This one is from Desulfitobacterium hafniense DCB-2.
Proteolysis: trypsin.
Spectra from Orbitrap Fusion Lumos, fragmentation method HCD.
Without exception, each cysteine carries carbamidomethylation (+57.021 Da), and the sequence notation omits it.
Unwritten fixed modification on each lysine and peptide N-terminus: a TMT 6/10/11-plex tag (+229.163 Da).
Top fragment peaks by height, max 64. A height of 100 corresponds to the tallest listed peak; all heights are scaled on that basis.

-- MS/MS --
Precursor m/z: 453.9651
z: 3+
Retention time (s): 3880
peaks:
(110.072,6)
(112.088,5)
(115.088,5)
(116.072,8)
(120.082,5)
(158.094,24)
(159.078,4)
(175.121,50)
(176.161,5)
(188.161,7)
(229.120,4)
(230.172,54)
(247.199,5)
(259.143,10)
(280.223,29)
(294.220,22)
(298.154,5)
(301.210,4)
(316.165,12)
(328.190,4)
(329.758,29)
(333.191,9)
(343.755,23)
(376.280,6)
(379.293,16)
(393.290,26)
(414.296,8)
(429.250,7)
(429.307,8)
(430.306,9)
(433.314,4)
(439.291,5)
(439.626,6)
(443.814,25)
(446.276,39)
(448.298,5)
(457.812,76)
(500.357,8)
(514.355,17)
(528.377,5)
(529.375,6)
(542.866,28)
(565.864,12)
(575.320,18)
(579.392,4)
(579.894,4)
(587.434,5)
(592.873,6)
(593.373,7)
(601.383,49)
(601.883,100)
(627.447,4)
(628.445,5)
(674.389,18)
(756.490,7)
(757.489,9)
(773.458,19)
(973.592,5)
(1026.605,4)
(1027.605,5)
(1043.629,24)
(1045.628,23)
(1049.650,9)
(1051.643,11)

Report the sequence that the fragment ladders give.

Precursor at m/z 453.9651 and 3+, hence neutral mass 1358.873 Da.

Take water plus a proton (19.018) as the start and read the y series from the C-terminus:
y1 175.121: +156.103 = R
y3 333.191: +158.070 = a gap that could be A + S, or G + T
y4 446.276: +113.085 = L/I
y5 575.320: +129.044 = E
y6 674.389: +99.069 = V
y7 773.458: +99.069 = V
Step from the last y ion to MH+: 586.42 = K(+229.16) with the terminal +229.16

That gives KVVEL[gap 158.070]R; these steps do not settle the rest. L is written for L/I.

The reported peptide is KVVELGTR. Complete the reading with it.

158.070 = GT (calculated 158.069)
Total: 1358.865 Da calculated, 1358.873 Da from the precursor.

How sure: high
Explained peaks: 175.121 is y1 | 333.191 is y3 | 446.276 is y4 | 575.320 is y5 | 674.389 is y6 | 773.458 is y7 | 587.434 is b1 | 294.220 is b1++ | 343.755 is b2++ | 393.290 is b3++ | 457.812 is b4++ | 514.355 is b5++ | 542.866 is b6++ | 158.094 is y1-NH3 | 259.143 is y2-NH3 | 316.165 is y3-NH3 | 429.250 is y4-NH3 | 159.078 is int GT | 229.120 is int VE | 328.190 is int VVE | 112.088 is immonium R-NH3 | 230.172 is cleaved tag